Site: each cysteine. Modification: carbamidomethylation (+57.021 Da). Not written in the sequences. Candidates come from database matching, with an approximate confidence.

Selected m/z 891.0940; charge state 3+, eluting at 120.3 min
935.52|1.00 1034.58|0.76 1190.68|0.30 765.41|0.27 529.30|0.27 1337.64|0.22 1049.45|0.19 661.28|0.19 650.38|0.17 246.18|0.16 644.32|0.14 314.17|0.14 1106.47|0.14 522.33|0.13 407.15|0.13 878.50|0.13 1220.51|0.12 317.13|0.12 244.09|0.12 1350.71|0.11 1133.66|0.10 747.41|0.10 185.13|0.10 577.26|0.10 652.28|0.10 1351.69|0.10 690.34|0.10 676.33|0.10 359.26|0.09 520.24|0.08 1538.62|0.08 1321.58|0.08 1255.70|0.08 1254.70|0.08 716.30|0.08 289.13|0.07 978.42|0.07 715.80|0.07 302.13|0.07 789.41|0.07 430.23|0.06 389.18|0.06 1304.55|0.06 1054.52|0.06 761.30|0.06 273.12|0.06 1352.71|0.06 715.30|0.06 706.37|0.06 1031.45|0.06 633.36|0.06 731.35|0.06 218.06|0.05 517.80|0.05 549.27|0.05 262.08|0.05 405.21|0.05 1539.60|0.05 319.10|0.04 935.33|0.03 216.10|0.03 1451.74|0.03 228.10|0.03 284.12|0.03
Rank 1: KTEAVDSCSAGNTCGVVGIDQYIVK
P(correct): 99%
Alternative assignments: none found
Monoisotopic mass: 2670.2629 Da | Bonds covered: 19 of 24
Ions assigned: 935.52 = y8 | 1034.58 = y9 | 1190.68 = y11 | 765.41 = y6 | 529.30 = b5 | 1049.45 = b10 | 661.28 = b13^2 | 650.38 = y5 | 246.18 = y2 | 644.32 = b6 | 1106.47 = b11 | 522.33 = y4 | 407.15 = DQY internal | 878.50 = y7 | 1220.51 = b12 | 317.13 = CGV internal | 244.09 = DQ internal | 1350.71 = y12 | 1133.66 = y10 | 747.41 = y6-H2O | 652.28 = b13-H2O^2 | 359.26 = y3 | 520.24 = IDQY internal | 1538.62 = b15 | 1321.58 = b13 | 978.42 = b9 | 302.13 = TEA internal | 430.23 = b4 | 1304.55 = b13-NH3 | 761.30 = b15-NH3^2 | 273.12 = GNT internal | 1031.45 = b10-H2O | 633.36 = y5-NH3 | 731.35 = b7 | 218.06 = CG internal | 517.80 = y9^2 | 262.08 = TC internal | 405.21 = QYI internal | 319.10 = CSA internal | 216.10 = NT internal | 1451.74 = y13 | 284.12 = TEA-H2O internal

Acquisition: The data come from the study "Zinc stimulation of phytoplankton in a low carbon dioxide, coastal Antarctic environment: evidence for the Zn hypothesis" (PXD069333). Shipboard incubation experiments with natural coastal Antarctic phytoplankton communities tested whether zinc, iron and vitamin B12 limit growth. Seawater was amended with iron, zinc, B12, combinations, or the iron chelator desferrioxamine B, and the biomass was analysed by metaproteomics to detect zinc and iron stress proteins. The sample: organism: marine phytoplankton community (marine metagenome); material: seawater particulate biomass on GFF filter; setting: coastal Antarctic surface ocean, shipboard incubation. The digestion used trypsin. Measurements were performed with Orbitrap Fusion as the instrument.